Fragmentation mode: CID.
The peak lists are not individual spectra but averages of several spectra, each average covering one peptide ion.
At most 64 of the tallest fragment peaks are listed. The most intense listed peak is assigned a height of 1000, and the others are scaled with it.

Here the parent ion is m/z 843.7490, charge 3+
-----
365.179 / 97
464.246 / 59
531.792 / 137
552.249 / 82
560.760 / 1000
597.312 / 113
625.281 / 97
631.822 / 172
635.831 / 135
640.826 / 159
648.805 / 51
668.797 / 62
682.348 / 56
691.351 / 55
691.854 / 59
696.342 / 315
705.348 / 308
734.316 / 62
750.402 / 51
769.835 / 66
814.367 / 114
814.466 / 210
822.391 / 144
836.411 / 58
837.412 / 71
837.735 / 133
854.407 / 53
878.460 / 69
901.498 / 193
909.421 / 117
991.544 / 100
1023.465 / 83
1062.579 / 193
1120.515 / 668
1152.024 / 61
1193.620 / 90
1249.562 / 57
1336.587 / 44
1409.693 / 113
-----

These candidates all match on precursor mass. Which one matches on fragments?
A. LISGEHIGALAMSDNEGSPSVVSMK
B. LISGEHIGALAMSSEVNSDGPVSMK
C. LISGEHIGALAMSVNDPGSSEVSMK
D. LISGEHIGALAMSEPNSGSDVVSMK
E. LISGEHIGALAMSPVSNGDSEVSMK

Best fit: D

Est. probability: 0.99
Assignments:
| m/z | ion |
|---|---|
| 365.179 | y3 |
| 464.246 | y4 |
| 531.792 | b11(2+) |
| 552.249 | y11-17(2+) |
| 560.760 | y11(2+) |
| 597.312 | b12(2+) |
| 625.281 | y12(2+) |
| 631.822 | b13-18(2+) |
| 640.826 | b13(2+) |
| 668.797 | y13(2+) |
| 696.342 | b14-18(2+) |
| 705.348 | b14(2+) |
| 734.316 | y14(2+) |
| 750.402 | b7 |
| 769.835 | y15(2+) |
| 822.391 | y8 |
| 837.735 | precursor-18(3+) |
| 854.407 | b17(2+) |
| 878.460 | b9 |
| 909.421 | y9 |
| 991.544 | b10 |
| 1023.465 | y10 |
| 1062.579 | b11 |
| 1120.515 | y11 |
| 1152.024 | y23(2+) |
| 1193.620 | b12 |
| 1249.562 | y12 |
| 1336.587 | y13 |
| 1409.693 | b14 |